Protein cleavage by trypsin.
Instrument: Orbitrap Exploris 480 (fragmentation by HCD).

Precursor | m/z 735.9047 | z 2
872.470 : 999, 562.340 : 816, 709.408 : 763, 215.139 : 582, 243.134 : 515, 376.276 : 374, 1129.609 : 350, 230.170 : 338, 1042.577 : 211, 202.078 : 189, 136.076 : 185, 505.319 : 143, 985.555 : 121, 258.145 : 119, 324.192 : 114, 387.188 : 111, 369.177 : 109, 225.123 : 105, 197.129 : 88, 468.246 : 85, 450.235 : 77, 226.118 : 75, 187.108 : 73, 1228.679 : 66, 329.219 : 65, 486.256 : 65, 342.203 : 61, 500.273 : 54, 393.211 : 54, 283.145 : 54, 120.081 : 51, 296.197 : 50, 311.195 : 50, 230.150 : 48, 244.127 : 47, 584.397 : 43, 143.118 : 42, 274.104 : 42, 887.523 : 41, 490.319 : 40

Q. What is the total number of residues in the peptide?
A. The peptide has 11 residues.

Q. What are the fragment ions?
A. y1 +K(+229.16) at 376.28 | y2 +E at 505.32 | y3 +G at 562.34 | y4 +F at 709.41 | y5 +Y at 872.47 | y6 +I at 985.56 | y7 +G at 1042.58 | y8 +S at 1129.61 | y9 +V at 1228.68 | b2 +EL at 243.13 | b3 +V at 342.20 | b5 +SG at 486.26 | b2-H2O at 225.12 | b3-H2O at 324.19 | b5-H2O at 468.25 | a2 at 215.14 | internal-VS at 187.11 | internal-VSG-H2O at 226.12 | internal-VSG at 244.13 | internal-SGI at 258.15 | immonium F at 120.08 | immonium Y at 136.08 | intact tag at 230.17

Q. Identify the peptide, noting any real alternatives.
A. ELVSGIYFGEK(+229.16), probability 99%

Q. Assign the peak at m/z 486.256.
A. You are looking at b5 at m/z 486.256, which corresponds to the first 5 residues (ELVSG), charge 1+.

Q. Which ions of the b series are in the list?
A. b2, b3 and b5.